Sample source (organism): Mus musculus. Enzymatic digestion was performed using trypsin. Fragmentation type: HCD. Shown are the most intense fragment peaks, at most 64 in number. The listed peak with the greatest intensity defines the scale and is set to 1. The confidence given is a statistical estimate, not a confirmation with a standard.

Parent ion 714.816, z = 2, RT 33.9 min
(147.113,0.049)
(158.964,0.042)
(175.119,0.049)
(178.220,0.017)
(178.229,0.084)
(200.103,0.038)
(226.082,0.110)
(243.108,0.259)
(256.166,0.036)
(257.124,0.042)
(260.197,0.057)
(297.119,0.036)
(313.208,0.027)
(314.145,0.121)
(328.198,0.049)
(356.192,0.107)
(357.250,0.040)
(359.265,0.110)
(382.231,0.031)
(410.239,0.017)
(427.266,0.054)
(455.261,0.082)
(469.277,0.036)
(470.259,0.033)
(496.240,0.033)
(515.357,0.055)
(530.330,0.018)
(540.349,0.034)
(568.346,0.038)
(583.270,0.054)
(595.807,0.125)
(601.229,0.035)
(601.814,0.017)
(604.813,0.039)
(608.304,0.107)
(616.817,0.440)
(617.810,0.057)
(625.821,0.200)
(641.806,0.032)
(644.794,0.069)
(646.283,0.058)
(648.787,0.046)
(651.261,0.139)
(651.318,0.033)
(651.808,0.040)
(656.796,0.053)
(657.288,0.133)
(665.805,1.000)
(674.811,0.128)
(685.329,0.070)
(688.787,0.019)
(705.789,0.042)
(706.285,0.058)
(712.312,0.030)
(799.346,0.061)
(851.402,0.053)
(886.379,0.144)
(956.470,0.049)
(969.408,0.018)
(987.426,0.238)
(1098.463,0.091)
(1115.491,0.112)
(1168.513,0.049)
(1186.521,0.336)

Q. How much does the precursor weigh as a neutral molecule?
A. Subtract 1.00728 from the m/z and multiply the result by 2: 1427.617 Da.

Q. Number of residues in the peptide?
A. It has 13 residues.

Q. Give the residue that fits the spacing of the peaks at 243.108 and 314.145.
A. Measured gap 71.037 versus residue mass 71.037: a match to alanine (A).

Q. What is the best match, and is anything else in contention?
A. NQAQTSSESSFDK, probability 99%

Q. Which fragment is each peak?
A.
147.113	y1
226.082	b2-NH3
243.108	b2
297.119	b3-NH3
314.145	b3
496.240	y4
583.270	y5
648.787	y12-H2O++
712.312	y6
799.346	y7
886.379	y8
969.408	y9-H2O
987.426	y9
1098.463	y10-NH3
1115.491	y10
1168.513	y11-H2O
1186.521	y11

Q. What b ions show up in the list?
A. b2 and b3.

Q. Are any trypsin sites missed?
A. None were missed.

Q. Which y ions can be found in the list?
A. y1, y4, y5, y6, y7, y8, y9, y10 and y11.

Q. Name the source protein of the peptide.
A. ATPase family AAA domain-containing protein 2 (Atad2, G3X963), residues 78 to 90.